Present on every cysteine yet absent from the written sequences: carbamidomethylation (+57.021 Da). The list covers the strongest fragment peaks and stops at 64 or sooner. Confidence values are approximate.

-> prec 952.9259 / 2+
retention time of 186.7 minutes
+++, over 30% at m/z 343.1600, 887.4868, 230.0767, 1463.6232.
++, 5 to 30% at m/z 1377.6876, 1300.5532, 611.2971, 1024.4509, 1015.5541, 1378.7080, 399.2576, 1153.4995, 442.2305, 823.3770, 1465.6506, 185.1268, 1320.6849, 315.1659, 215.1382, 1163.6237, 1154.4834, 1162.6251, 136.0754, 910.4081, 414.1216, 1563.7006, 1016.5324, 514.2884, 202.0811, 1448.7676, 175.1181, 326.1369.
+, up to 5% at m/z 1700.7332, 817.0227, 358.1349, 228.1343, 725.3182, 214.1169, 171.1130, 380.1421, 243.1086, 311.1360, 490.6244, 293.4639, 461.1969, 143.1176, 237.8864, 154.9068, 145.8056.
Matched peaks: 175.12 is y1+ +R | 611.30 is y4+ +YCI | 823.38 is y6+ +PD | 910.41 is y7+ +S | 1024.45 is y8+ +N | 1153.50 is y9+ +E | 1300.55 is y10+ +F | 1463.62 is y11+ +Y | 230.08 is b2+ +ND | 343.16 is b3+ +L | 442.23 is b4+ +V | 326.14 is b3-NH3+ | 202.08 is a2+ | 315.17 is a3+ | 311.14 is int. YF | 136.08 is immonium Y
Rank 1: NDLVYFENSPDYCIR
Estimated confidence: 99%
Monoisotopic mass: 1903.8411 Da; Explained intensity: 53%; Bond coverage: 10 of 14; Protein match: Protein Wnt-2 (WNT2, P09544); Species: Homo sapiens; Precursor neutral mass: 1903.837 Da; Residues whose order the peaks leave open: N1-D2, P10-D11, Y12-I14

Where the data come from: Organism(s): Homo sapiens. Recorded for this sample: material: eutopic endometrial stromal cells; method: SILAC spike-in standard, Q Exactive LC-MS/MS. The protease here was trypsin. Method used for fragmentation: HCD.